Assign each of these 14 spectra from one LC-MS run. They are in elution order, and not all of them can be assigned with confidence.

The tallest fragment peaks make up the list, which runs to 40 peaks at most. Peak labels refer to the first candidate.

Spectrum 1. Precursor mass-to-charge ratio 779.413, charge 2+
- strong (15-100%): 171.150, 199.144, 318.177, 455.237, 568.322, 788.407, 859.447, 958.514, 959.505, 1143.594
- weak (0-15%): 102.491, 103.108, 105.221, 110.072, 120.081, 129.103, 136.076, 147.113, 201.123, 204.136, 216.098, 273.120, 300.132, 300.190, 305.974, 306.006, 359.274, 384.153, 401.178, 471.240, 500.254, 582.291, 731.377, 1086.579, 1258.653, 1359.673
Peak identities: y1 +K 147.113 | y2 +G 204.136 | y4 +GG 318.177 | y5 +H 455.237 | y6 +I 568.322 | y7 +Y 731.377 | y8 +G 788.407 | y9 +A 859.447 | y10 +V 958.514 | y11 +Q 1086.579 | y12 +G 1143.594 | b2 +VV 199.144 | b3 +T 300.190 | y1-18 129.103 | y10-17(2+) 471.240 | b6-17 582.291 | a2 171.150 | VT internal 201.123 | TN internal 216.098 | TNG internal 273.120 | NGQ internal 300.132 | TNGQ internal 401.178 | H immonium 110.072 | Y immonium 136.076
Sequence: VVTNGQVAGYIHGGGK picked at isotope +1 (moderate); alternatively VVTN[Deamidated]GQVAGYIHGGGK (very low)
Observed mass: 1556.811 Da (M+1 peak)

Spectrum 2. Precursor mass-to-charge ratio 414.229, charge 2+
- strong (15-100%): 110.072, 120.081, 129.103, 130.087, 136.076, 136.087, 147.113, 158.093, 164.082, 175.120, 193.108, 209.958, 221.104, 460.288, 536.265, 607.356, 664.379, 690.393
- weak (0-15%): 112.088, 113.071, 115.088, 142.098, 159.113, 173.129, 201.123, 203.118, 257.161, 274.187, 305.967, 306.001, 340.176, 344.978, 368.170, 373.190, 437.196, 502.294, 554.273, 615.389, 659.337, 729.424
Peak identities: y1 +R 175.120 | y2 +V 274.187 | y4 +SV 460.288 | y5 +F 607.356 | y6 +G 664.379 | b1 +[Delta:H(2)C(2)]-H 164.082 | b2 +G 221.104 | b3 +F 368.170 | b5 +SV 554.273 | y1-17 158.093 | y2-17 257.161 | b4-18 437.196 | b5-18 536.265 | a1 136.087 | a2 193.108 | a3 340.176 | H immonium 110.072 | R-17 immonium 112.088 | F immonium 120.081
Sequence: [Delta:H(2)C(2)]-HGFSVVR (high)
Modifications: an acetaldehyde adduct on the N-terminus; Observed mass: 826.443 Da

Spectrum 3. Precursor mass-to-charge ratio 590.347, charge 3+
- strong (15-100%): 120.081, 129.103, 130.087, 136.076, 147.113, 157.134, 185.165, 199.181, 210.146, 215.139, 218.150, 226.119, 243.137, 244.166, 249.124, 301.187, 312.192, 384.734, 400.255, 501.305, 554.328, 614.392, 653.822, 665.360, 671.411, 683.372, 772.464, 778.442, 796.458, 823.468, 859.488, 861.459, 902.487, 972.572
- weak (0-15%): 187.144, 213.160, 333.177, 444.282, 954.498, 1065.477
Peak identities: y1 +K 147.113 | y2 +P 244.166 | y3 +G 301.187 | y4 +V 400.255 | y6 +TI 614.392 | y7 +G 671.411 | y8 +T 772.464 | y9 +S 859.488 | y10 +I 972.572 | b2 +LE 243.137 | b6 683.372 | b7 +I 796.458 | y1-18 129.103 | y1-17 130.087 | b6-18 665.360 | b7-18 778.442 | a2 215.139 | IV-28 internal 185.165 | IV internal 213.160 | PTI internal 312.192
Sequence: LENKPTIISTGTIVGPK picked at isotope +1 (very high)
Modifications: none; Elemental formula: C79H138N20O25; Observed mass: 1768.019 Da (M+1 peak)

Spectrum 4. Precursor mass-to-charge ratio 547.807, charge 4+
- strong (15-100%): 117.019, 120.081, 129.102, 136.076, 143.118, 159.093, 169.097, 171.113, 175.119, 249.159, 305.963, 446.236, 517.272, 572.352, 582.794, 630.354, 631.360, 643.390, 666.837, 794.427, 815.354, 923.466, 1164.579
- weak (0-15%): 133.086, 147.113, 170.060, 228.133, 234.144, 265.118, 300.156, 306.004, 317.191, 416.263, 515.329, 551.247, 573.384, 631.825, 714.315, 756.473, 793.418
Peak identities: y1 +R 175.119 | y3 +QL 416.263 | y4 +V 515.329 | y5 +G 572.352 | y6 +A 643.390 | y7 +I 756.473 | b11 1164.579 | b11(2+) 582.794 | b13(2+) +PA 666.837 | VGA internal 228.133 | Y immonium 136.076
Sequence: GYHIVTHEVGAPAVIAGVQLR picked at isotope +1 (high)
Modifications: none; Elemental formula: C99H159N29O27; Observed mass: 2187.199 Da (M+1 peak)

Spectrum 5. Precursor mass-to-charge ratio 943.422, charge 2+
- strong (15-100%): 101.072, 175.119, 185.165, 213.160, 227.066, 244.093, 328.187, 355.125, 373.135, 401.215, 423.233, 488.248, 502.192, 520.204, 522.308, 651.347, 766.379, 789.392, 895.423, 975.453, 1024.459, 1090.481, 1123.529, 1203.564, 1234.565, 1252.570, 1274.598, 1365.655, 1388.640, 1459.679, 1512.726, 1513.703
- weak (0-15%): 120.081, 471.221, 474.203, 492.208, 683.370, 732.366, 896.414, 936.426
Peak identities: y1 +R 175.119 | y3 +TF 423.233 | y4 +V 522.308 | y5 +E 651.347 | y6 +D 766.379 | y7 +E 895.423 | y8 +E 1024.459 | y9 +V 1123.529 | y10 +E 1252.570 | y11 +I 1365.655 | y12 +F 1512.726 | b3 +EDQ 373.135 | b4 +F 520.204 | y10-18 1234.565 | b2-18 227.066 | b3-18 355.125 | b4-18 502.192 | a4 492.208 | DQ internal 244.093 | Q immonium 101.072 | F immonium 120.081
Sequence: EDQFIEVEEDEVTFR picked at isotope +1 (high)
Modifications: none; Elemental formula: C82H121N19O32; Observed mass: 1884.829 Da (M+1 peak)

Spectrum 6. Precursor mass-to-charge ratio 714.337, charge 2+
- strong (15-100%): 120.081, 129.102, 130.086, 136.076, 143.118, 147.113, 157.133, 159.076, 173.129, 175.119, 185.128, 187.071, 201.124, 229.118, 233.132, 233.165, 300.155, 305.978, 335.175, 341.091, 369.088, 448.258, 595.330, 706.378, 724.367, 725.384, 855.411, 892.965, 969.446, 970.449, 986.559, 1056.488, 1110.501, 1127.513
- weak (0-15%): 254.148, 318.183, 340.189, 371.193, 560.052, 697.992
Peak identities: y1 +K 147.113 | y3 +GM 335.175 | y4 +L 448.258 | y5 +F 595.330 | y6 +E 724.367 | y7 +M 855.411 | y8 +N 969.446 | y9 +S 1056.488 | y10 +A 1127.513 | b2 +AD 187.071 | b3 +I 300.155 | b4 +A 371.193 | y1-18 129.102 | y1-17 130.086 | y10-17 1110.501 | a2 159.076 | IA-28 internal 157.133 | IA internal 185.128 | DI-28 internal 201.124 | DI internal 229.118 | FLG internal 318.183 | F immonium 120.081 | y8+i 970.449
Sequence: ADIASNMEFLGMK picked at isotope +1 (very high)
Modifications: none; Elemental formula: C61H99N15O20S2; Observed mass: 1426.659 Da (M+1 peak)

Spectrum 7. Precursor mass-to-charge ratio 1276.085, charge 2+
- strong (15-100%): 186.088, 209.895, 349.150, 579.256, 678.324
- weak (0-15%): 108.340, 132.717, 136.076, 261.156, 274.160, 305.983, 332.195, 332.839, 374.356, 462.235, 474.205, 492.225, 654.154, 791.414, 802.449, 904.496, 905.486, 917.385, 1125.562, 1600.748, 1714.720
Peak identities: y3 +GGK 261.156 | y4 +A 332.195 | y5 +C[Carbamidomethyl] 492.225 | y6 +S 579.256 | y7 +V 678.324 | y8 +L 791.414 | y9 +L 904.496 | b2 +GQ 186.088 | b3 +Y 349.150 | b4 +I 462.235 | Y immonium 136.076
Sequence: GQYILNM[Oxidation]DSEEEGYLLVSC[Carbamidomethyl]AGGK picked at isotope +2 (high)
Modifications: oxidation on M7 and carbamidomethylation on C19; Elemental formula: C108H169N27O40S2; Observed mass: 2550.155 Da (M+2 peak)

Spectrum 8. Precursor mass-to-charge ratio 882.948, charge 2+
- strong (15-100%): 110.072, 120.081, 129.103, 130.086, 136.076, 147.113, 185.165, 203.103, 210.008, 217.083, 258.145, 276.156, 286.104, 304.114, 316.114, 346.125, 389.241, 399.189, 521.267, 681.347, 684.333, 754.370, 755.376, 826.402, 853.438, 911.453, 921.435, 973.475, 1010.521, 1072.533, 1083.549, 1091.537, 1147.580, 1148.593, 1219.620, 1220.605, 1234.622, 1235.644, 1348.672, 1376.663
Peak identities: y1 +K 147.113 | y2 +E 276.156 | y3 +L 389.241 | y5 +YE 681.347 | y7 +MV 911.453 | y8 +V 1010.521 | y9 +H 1147.580 | y10 +S 1234.622 | b2 +TD 217.083 | b3 +S 304.114 | b7 754.370 | b8 +V 853.438 | b10 +MV 1083.549 | y1-18 129.103 | y1-17 130.086 | y2-18 258.145 | b3-18 286.104 | b4-18 399.189 | H immonium 110.072 | Y immonium 136.076 | b7+i 755.376 | y9+i 1148.593
Sequence: TDSLLSHVMVYELEK picked at isotope +1 (very high)
Modifications: none; Elemental formula: C78H126N18O26S; Observed mass: 1763.881 Da (M+1 peak)

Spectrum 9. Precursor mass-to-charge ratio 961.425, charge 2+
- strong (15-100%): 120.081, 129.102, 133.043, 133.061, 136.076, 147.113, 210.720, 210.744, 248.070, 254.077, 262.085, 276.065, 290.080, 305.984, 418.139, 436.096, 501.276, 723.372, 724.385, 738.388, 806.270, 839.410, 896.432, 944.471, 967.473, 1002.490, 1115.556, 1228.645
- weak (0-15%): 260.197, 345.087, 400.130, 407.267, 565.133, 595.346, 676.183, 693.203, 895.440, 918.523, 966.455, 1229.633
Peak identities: y1 +K 147.113 | y2 +L 260.197 | y3 +F 407.267 | y5 +ST 595.346 | y6 +E 724.385 | y7 +D 839.410 | y8 +Y 1002.490 | y9 +I 1115.556 | y10 +I 1228.645 | b2 +N[Deamidated]C[Carbamidomethyl] 276.065 | b3 +C[Carbamidomethyl] 436.096 | b4 +E 565.133 | b5 +Q 693.203 | b6 +I 806.270 | y1-18 129.102 | b5-17 676.183 | a2 248.070 | C[Carbamidomethyl]E-28 internal 262.085 | C[Carbamidomethyl]E internal 290.080 | C[Carbamidomethyl]EQ-18 internal 400.130 | C[Carbamidomethyl]EQ internal 418.139 | F immonium 120.081 | C(cam) immonium 133.043 | Y immonium 136.076
Sequence: N[Deamidated]C[Carbamidomethyl]C[Carbamidomethyl]EQIIYDESTFLK picked at isotope +1 (high)
Modifications: deamidation on N1, carbamidomethylation on C2 and carbamidomethylation on C3; Elemental formula: C82H125N19O30S2; Observed mass: 1920.835 Da (M+1 peak)

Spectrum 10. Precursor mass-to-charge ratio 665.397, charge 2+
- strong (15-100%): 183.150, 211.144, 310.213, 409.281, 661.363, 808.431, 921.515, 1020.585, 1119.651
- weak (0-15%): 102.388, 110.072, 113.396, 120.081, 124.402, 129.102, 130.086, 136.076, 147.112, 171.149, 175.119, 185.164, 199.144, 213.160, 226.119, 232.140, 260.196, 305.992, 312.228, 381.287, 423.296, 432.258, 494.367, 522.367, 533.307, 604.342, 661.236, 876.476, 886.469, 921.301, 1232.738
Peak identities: y1 +R 175.119 | y2 +G 232.140 | y4 +SI 432.258 | y5 +T 533.307 | y6 +A 604.342 | y7 +G 661.363 | y8 +F 808.431 | y9 +L 921.515 | y10 +V 1020.585 | y11 +V 1119.651 | y12 +I 1232.738 | b2 +PI 211.144 | b3 +V 310.213 | b4 +V 409.281 | b5 +L 522.367 | a2 183.150 | a4 381.287 | VV-28 internal 171.149 | IV-28 internal 185.164 | VV internal 199.144 | IV internal 213.160 | IVV internal 312.228 | F immonium 120.081
Sequence: PIVVLFGATSIGR (very high)
Modifications: none; Elemental formula: C62H104N16O16; Observed mass: 1328.779 Da

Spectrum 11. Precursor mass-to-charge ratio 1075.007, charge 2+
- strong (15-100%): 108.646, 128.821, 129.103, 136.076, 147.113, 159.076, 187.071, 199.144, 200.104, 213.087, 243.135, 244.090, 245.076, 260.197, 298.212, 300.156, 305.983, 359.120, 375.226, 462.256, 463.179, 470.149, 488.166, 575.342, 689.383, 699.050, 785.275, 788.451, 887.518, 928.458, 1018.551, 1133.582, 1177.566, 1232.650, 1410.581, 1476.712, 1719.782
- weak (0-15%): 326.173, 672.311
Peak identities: y1 +K 147.113 | y2 +I 260.197 | y3 +D 375.226 | y4 +S 462.256 | y5 +I 575.342 | y6 +N 689.383 | y7 +V 788.451 | y8 +V 887.518 | y9 +M 1018.551 | y10 +D 1133.582 | y11 +V 1232.650 | y13 +DE 1476.712 | y16 +N[Deamidated]GA 1719.782 | b2 +DA 187.071 | b3 +I 300.156 | y1-18 129.103 | a2 159.076 | VV internal 199.144 | IE internal 243.135 | EN[Deamidated] internal 245.076 | N[Deamidated]GAD internal 359.120
Sequence: DAIEN[Deamidated]GADEVDMVVNISDIK picked at isotope +1 (high)
Modifications: deamidation on N5; Elemental formula: C89H146N22O37S; Observed mass: 2147.999 Da (M+1 peak)

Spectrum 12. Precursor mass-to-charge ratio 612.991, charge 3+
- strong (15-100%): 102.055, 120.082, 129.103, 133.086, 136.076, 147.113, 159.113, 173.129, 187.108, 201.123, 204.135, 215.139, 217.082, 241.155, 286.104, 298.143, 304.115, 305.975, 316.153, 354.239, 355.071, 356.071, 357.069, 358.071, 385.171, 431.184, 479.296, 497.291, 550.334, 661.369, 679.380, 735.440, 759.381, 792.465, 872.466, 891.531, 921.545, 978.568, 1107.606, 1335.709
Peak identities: y1 +K 147.113 | y3 +FK[Carbamidomethyl] 479.296 | y4 +A 550.334 | y5 +E 679.380 | y6 +L 792.465 | y7 +V 891.531 | y8 +S 978.568 | y9 +E 1107.606 | y11 +DI 1335.709 | b2 +VS 187.108 | y1-18 129.103 | y5-18 661.369 | b4-18 385.171 | a2 159.113 | SDT-18 internal 286.104 | DTV-18 internal 298.143 | SDT internal 304.115 | DTV internal 316.153 | E immonium 102.055 | F immonium 120.082
Sequence: VSDTVDIESVLEAFK[Carbamidomethyl]K (moderate)
Observed mass: 1835.951 Da

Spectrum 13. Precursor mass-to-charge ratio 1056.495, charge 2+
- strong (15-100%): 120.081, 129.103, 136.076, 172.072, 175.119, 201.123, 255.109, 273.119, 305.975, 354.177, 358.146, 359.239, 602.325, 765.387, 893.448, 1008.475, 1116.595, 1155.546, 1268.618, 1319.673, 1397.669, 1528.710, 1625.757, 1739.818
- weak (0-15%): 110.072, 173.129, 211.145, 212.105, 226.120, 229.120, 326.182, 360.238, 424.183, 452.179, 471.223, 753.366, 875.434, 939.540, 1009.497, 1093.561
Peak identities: y1 +R 175.119 | y3 +AL 359.239 | y6 +GAD 602.325 | y7 +Y 765.387 | y8 +Q 893.448 | y9 +D 1008.475 | y10 +F 1155.546 | y11 +L 1268.618 | y12 +E 1397.669 | y13 +M 1528.710 | y14 +P 1625.757 | y15 +N 1739.818 | b2 +GN 172.072 | b3 +T 273.119 | y8-18 875.434 | b3-18 255.109 | b4-18 354.177 | TV-28 internal 173.129 | TV internal 201.123 | NP internal 212.105 | PME internal 358.146 | F immonium 120.081 | Y immonium 136.076
Sequence: GNTVNPMELFDQYGADALR picked at isotope +1 (very high)
Modifications: none; Elemental formula: C91H139N25O31S; Observed mass: 2110.975 Da (M+1 peak)

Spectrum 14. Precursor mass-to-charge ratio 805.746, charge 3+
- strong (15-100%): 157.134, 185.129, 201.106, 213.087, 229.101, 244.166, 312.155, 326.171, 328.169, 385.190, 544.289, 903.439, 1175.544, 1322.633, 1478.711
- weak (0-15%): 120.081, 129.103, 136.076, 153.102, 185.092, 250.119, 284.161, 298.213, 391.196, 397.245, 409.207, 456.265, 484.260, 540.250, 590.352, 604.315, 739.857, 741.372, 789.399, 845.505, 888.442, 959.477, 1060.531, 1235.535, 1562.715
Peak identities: y2 +PK 244.166 | y5 +QTM 604.315 | y6 +H 741.372 | y7 +F 888.442 | y8 +A 959.477 | y9 +T 1060.531 | y10 +D 1175.544 | y11 +F 1322.633 | y13 +GV 1478.711 | y13(2+) 739.857 | y14(2+) +V 789.399 | y16(2+) +PM 903.439 | b2 +AI 185.129 | b3 +L 298.213 | y1-18 129.103 | a2 157.134 | PD-28 internal 185.092 | PM-28 internal 201.106 | PD internal 213.087 | PM internal 229.101 | PDV internal 312.155 | LPD internal 326.171 | VPM internal 328.169 | PMVG internal 385.190 | PDVP internal 409.207 | PMVGV internal 484.260 | PDVPM internal 540.250 | F immonium 120.081
Sequence: AILPDVPMVGVFDTAFHQTMPK picked at isotope +1 (very high)
Modifications: none; Elemental formula: C111H172N26O30S2; Observed mass: 2414.216 Da (M+1 peak)

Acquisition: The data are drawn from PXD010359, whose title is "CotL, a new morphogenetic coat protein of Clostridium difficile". Derived from Clostridioides difficile 630. Sample details: strain: 630; material: spores; extract: total spore proteins, urea 8 M. The protease used was trypsin. MS/MS on Q Exactive HF, fragmentation by HCD.